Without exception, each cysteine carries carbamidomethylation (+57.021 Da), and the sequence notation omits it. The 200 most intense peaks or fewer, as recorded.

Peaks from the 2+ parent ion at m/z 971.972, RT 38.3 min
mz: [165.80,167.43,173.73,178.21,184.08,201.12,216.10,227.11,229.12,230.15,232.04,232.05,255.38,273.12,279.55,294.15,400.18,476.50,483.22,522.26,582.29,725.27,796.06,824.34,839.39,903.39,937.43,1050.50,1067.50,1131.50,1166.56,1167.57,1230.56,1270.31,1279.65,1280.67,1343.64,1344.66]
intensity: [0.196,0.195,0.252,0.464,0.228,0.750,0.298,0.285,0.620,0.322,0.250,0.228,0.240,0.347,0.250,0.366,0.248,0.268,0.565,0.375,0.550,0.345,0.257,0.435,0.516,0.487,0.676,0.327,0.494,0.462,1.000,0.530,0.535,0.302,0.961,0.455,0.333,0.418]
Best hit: DLGNTVIVVEHDEDIM[Oxidation]K [0.99]
Explained intensity: 62%
Taxon: Flavobacterium johnsoniae
Peak labels:
y2	294.15
y4	522.26
y7	903.39
y9	1131.50
y10	1230.56
y11	1343.64
b2	229.12
b4	400.18
y2-CH4SO	230.15
y7-CH4SO	839.39
y9-CH4SO	1067.50
y10-CH4SO	1166.56
y11-CH4SO	1279.65
b5-H2O	483.22
b6-H2O	582.29
a2	201.12
int GNT	273.12
y10-CH4SO 13C	1167.57
y11 13C	1344.66

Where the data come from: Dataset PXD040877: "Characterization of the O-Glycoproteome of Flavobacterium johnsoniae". The analysed material came from Flavobacterium johnsoniae UW101. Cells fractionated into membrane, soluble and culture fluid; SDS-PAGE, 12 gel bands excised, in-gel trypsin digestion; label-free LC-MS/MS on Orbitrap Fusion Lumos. Sample conditions: strain: UW101; extract: SDS-PAGE gel bands, trypsin digest. For digestion, trypsin was used. Note that the instrument was Orbitrap Fusion Lumos.